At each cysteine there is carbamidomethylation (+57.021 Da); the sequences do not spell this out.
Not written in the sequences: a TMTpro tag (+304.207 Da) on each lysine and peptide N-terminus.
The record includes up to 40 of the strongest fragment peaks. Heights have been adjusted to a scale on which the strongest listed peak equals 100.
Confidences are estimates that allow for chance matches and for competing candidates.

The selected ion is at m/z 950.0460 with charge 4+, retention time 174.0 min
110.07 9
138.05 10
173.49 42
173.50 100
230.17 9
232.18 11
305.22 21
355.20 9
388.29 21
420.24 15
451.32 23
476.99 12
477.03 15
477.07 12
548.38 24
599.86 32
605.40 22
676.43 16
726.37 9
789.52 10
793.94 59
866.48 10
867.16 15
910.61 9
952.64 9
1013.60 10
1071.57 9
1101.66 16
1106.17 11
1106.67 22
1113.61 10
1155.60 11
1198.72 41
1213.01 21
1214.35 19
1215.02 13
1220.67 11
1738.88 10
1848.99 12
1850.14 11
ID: DVNDTASFKPPEVASKPPGASLAGPK
ID confidence: very likely
Other possibilities: none
Formula: C146[13C]28H282N34[15N]8O50
Explained intensity: 44%
Bonds covered: 9 of 25
Neutral mass: 3796.155 Da
Fragment ions:
110.07 9 n/a
138.05 10 n/a
173.49 42 n/a
173.50 100 n/a
230.17 9 n/a
232.18 11 n/a
305.22 21 cleaved tag
355.20 9 n/a
388.29 21 n/a
420.24 15 b1
451.32 23 y1
476.99 12 n/a
477.03 15 n/a
477.07 12 n/a
548.38 24 y2
599.86 32 y10++
605.40 22 y3
676.43 16 y4
726.37 9 n/a
789.52 10 y5
793.94 59 b9++
866.48 10 n/a
867.16 15 b16+++
910.61 9 n/a
952.64 9 n/a
1013.60 10 n/a
1071.57 9 n/a
1101.66 16 y9
1106.17 11 y17++
1106.67 22 y17++ M+1
1113.61 10 n/a
1155.60 11 n/a
1198.72 41 y10
1213.01 21 n/a
1214.35 19 n/a
1215.02 13 n/a
1220.67 11 n/a
1738.88 10 n/a
1848.99 12 n/a
1850.14 11 n/a

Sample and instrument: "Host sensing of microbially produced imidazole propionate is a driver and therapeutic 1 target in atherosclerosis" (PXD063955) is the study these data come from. The sample under study is from Mus musculus. Protease used: trypsin. Fragmentation by HCD; spectra measured on Orbitrap Fusion.